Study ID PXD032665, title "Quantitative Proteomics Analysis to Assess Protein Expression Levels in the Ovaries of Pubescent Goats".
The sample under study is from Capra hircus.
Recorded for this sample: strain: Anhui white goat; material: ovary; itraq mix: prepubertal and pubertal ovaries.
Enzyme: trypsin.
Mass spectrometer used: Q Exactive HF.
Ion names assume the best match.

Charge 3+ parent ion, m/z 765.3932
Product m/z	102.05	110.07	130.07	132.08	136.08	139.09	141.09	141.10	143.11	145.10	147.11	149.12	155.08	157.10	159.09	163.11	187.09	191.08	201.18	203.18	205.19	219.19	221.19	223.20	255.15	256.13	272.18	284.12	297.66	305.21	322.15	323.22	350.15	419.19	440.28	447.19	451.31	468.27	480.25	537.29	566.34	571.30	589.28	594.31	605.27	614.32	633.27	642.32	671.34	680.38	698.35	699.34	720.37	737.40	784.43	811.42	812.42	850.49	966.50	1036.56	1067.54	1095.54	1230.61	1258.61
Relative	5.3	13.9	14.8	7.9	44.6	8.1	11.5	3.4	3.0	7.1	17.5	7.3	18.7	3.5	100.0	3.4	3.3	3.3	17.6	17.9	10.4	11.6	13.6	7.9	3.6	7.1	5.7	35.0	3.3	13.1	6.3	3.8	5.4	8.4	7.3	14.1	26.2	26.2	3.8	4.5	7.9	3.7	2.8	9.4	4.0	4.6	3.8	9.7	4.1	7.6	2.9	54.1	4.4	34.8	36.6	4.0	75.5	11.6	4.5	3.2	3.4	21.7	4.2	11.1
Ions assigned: 451.31 is y1 +K[iTRAQ8plex]; 566.34 is y2 +D; 680.38 is y3 +N; 737.40 is y4 +G; 850.49 is y5 +L; 1036.56 is y6 +W; 468.27 is b1 +[iTRAQ8plex]-Y; 642.32 is b2 +C[Propionamide]; 699.34 is b3 +G; 812.42 is b4 +I; 966.50 is b6 +PG; 1095.54 is b7 +E; 1258.61 is b8 +Y; 440.28 is a1; 671.34 is a3; 784.43 is a4; 1067.54 is a7; 1230.61 is a8; 155.08 is int PG; 284.12 is int PGE; 322.15 is int YW-28; 350.15 is int YW; 447.19 is int PGEY; 102.05 is imm(E); 136.08 is imm(Y); 159.09 is imm(W); 305.21 is intact tag
Candidates, best first:
  [iTRAQ8plex]-YC[Propionamide]GIPGEYWLGNDK[iTRAQ8plex]	0.90
Calculated mass: 2293.1663 Da
Mass error: -3.7 ppm
Share of listed intensity explained: 69%
Bond coverage: 12 of 13
Species: Capra hircus
Precursor neutral mass: 2293.158 Da